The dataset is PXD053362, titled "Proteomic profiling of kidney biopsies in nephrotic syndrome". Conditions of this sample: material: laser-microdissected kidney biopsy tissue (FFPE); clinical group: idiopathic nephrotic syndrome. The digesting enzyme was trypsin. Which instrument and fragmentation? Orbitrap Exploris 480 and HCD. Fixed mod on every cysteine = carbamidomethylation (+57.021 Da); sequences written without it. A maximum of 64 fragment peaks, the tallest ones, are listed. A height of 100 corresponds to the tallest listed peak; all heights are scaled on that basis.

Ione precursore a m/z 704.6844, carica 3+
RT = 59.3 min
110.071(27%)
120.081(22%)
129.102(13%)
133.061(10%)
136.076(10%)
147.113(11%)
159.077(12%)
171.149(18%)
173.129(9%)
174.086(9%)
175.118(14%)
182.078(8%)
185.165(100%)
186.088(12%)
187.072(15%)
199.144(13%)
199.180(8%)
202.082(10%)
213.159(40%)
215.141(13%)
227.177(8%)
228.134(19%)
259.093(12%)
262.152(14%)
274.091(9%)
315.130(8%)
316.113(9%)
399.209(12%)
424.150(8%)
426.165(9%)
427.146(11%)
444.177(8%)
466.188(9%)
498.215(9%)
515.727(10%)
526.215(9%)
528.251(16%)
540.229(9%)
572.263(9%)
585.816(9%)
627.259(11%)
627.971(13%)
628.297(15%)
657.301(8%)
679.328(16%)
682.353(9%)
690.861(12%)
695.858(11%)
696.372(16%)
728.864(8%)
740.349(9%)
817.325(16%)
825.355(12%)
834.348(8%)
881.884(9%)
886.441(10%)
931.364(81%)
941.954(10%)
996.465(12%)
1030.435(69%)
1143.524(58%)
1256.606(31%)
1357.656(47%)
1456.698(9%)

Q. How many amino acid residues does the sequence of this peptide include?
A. A total of 18 residues.

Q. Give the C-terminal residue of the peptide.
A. Arginine, written R.

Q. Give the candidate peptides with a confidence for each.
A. {"IVQGEEVTLLVNCEEHSR": "99%"}

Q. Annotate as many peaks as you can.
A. 185.165 a(2) | 931.364 y(7) | 1030.435 y(8) | 1143.524 y(9) | 1357.656 y(11) | 213.159 b(2) | 1256.606 y(10) | 110.071 imm(H) | 228.134 internal-VQ | 817.325 y(6) | 679.328 y(11)(2+) | 528.251 y(4) | 187.072 internal-GE | 175.118 y(1) | 262.152 y(2) | 215.141 internal-TL | 399.209 y(3) | 259.093 internal-EE | 159.077 internal-GE-28 | 186.088 internal-QG | 515.727 y(8)(2+) | 572.263 y(9)(2+) | 316.113 internal-GEE | 466.188 y(7)(2+) | 315.130 internal-QGE | 657.301 y(5) | 728.864 y(12)(2+) | 227.177 internal-LL | 199.180 internal-LL-28

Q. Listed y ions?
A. y1, y2, y3, y4, y5, y6, y7, y8, y9, y10, y11 and y12.

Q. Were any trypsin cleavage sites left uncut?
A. No.

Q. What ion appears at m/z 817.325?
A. m/z: 817.325 | Ion: y(6) | Description: the last 6 residues (CEEHSR), charge 1+

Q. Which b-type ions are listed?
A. b2.